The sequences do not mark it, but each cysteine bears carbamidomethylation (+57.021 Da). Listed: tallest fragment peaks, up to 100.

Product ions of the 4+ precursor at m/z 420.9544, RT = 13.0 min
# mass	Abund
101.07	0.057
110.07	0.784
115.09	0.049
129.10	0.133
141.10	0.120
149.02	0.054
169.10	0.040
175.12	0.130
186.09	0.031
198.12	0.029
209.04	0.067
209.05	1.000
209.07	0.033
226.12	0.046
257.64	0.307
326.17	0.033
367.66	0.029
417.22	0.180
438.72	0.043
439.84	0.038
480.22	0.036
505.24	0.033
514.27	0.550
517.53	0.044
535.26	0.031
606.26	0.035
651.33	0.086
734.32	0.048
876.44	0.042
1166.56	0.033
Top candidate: APADHGQQPQHPGANR [strong]
Chemical formula: C69H105N27O23; Share of listed intensity explained: 61%
Ion assignments:
* 175.12 = y1 +R
* 417.22 = y4 +GAN
* 514.27 = y5 +P
* 257.64 = y5++
* 651.33 = y6 +H
* 326.17 = y6++
* 876.44 = y8 +PQ
* 438.72 = y8++
* 169.10 = b2 +AP
* 141.10 = a2
* 186.09 = int. GQ
* 198.12 = int. QP-CO
* 226.12 = int. QP
* 606.26 = int. PADHGQ
* 101.07 = Imm-Q
* 110.07 = Imm-H

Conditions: Taxonomy: Macrostomum lignano. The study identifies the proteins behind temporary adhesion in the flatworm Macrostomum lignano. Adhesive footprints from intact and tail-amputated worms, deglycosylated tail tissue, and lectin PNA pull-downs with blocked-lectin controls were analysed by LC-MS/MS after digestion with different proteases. Recorded for this sample: strain: DV1; material: tail tissue; extract: deglycosylated. Proteins were cut into peptides with trypsin. MS2 spectra: HCD, acquired on Q Exactive.